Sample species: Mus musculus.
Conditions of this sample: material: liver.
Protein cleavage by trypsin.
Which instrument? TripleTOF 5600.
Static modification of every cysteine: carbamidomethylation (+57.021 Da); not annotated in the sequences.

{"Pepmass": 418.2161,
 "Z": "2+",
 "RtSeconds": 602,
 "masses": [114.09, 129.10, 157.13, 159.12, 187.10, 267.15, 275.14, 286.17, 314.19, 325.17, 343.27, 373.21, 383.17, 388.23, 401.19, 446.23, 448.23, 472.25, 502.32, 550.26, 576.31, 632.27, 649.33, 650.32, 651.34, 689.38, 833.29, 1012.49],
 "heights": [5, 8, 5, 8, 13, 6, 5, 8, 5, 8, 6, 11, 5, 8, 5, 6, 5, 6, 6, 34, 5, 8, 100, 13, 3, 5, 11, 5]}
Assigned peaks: {"550.26": "y5", "649.33": "y6 +V", "325.17": "y6(2+)", "286.17": "b3 +SVV", "373.21": "b4 +S", "159.12": "a2"}
Ranked matches: {"SVVSNSSR": "fairly high, 90%"}
Modified residues: none
Error: -2.3 ppm
Bond coverage: 3 of 7
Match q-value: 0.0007
Species: Mus musculus
Observed mass: 834.418 Da
Order taken from the database: S1-V2, N5-R8